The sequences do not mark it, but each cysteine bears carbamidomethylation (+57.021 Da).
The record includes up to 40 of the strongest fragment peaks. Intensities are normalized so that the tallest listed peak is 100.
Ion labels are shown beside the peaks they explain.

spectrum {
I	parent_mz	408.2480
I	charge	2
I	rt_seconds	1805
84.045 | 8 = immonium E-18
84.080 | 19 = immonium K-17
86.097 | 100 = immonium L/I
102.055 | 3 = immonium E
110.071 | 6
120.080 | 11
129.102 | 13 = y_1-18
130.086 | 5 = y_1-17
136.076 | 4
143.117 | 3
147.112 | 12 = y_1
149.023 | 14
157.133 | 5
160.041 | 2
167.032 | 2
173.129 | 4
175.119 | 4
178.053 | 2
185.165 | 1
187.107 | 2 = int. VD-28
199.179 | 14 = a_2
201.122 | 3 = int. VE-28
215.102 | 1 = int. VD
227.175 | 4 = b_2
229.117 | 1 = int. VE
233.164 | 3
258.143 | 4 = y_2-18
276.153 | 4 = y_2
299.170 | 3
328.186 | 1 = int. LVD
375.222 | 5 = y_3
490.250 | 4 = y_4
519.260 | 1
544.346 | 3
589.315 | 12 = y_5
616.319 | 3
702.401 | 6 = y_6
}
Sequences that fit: {"ILVDVEK": 0.99}
PTMs: none; Molecular formula: C37H66N8O12; Monoisotopic mass: 814.4800 Da; Precursor mass error: +1.7 ppm; Source protein: Glycogen phosphorylase, brain form (Pygb, Q8CI94)

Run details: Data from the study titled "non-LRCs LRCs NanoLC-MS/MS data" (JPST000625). Source organism: Mus musculus. The sample: material: neural progenitor cells (CD133+CD24–), lateral ganglionic eminence; genotype: Tet-on H2B-GFP transgenic; treatment: doxycycline pulse at E9.5; time: embryonic day 17.5. Digestion of the proteins employed trypsin. MS used: Q Exactive.